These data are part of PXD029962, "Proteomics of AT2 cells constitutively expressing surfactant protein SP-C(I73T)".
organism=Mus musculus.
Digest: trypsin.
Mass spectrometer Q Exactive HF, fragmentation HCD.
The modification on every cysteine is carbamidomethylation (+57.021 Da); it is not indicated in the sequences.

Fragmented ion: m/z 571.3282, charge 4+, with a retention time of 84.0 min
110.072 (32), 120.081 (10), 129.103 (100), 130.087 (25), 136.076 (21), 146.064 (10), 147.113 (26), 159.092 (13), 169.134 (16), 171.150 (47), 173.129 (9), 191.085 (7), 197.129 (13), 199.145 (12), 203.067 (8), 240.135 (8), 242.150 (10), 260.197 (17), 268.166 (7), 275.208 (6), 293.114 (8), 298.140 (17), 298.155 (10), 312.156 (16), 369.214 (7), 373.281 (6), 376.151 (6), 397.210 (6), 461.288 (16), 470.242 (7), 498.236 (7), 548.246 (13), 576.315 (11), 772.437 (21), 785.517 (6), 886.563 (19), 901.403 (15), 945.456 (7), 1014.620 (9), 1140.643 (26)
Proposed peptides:
#1 VVDSLQLTGTKPVATPVDWKK [fairly high]
Modifications: none
Theoretical neutral mass: 2281.2682 Da
Protein match: Peroxiredoxin-6 (Prdx6, O08709)
Location: 163-183
Measured neutral mass: 2281.284 Da
Residues the ladder does not order: D3-K11, P12-T15, P16-V17
Fragment ions:
110.072 32 ?
120.081 10 ?
129.103 100 y1-H2O
130.087 25 y1-NH3
136.076 21 ?
146.064 10 ?
147.113 26 y1
159.092 13 immonium W
169.134 16 ?
171.150 47 a2
173.129 9 ?
191.085 7 ?
197.129 13 ?
199.145 12 b2
203.067 8 ?
240.135 8 ?
242.150 10 ?
260.197 17 ?
268.166 7 int(PVA)
275.208 6 y2
293.114 8 ?
298.140 17 ?
298.155 10 ?
312.156 16 int(PVD)
369.214 7 int(PVAT)
373.281 6 ?
376.151 6 ?
397.210 6 ?
461.288 16 y3
470.242 7 ?
498.236 7 int(PVDW)
548.246 13 ?
576.315 11 y4
772.437 21 y6
785.517 6 ?
886.563 19 ?
901.403 15 ?
945.456 7 ?
1014.620 9 ?
1140.643 26 y10